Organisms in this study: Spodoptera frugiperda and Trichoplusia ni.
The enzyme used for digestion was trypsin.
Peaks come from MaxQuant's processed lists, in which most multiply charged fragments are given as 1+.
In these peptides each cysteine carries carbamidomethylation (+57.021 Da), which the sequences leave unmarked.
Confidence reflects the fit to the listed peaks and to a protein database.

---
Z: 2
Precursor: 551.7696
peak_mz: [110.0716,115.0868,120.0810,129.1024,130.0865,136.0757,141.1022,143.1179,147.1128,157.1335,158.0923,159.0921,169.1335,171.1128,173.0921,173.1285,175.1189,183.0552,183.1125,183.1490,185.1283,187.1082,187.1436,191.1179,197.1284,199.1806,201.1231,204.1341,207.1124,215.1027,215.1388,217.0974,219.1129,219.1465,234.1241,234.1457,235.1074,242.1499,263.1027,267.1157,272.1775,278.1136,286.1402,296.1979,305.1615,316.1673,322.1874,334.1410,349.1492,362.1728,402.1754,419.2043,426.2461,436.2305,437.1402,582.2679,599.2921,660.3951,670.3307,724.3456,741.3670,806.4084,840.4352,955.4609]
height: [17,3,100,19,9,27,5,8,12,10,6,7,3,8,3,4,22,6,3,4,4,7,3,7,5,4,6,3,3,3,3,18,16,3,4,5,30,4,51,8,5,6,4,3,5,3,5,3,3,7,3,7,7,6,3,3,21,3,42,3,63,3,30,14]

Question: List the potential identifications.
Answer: FDVAAYNFR
Confidence in the match: confident

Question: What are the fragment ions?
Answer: 120.0810 [Imm-F] | 136.0757 [Imm-Y] | 143.1179 [int. VA-CO] | 158.0923 [y1-NH3] | 171.1128 [int. VA] | 175.1189 [y1] | 187.1082 [int. DV-CO] | 215.1027 [int. DV] | 235.1074 [a2] | 242.1499 [int. VAA] | 263.1027 [b2] | 278.1136 [int. YN] | 286.1402 [int. DVA] | 305.1615 [y2-NH3] | 322.1874 [y2] | 349.1492 [int. AYN] | 362.1728 [b3] | 419.2043 [y3-NH3] | 436.2305 [y3] | 582.2679 [y4-NH3] | 599.2921 [y4] | 670.3307 [y5] | 724.3456 [y6-NH3] | 741.3670 [y6] | 840.4352 [y7] | 955.4609 [y8]

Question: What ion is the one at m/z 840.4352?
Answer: m/z 840.4352 corresponds to y7, i.e. the last 7 residues (VAAYNFR), charge 1+.

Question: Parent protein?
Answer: Mitochondrial GTPase 1 (LOC118275407, A0A2H1VJ84, Spodoptera frugiperda), residues 5 to 13.

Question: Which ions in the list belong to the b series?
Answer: b2 and b3.

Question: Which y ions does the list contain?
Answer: y1, y2, y3, y4, y5, y6, y7 and y8.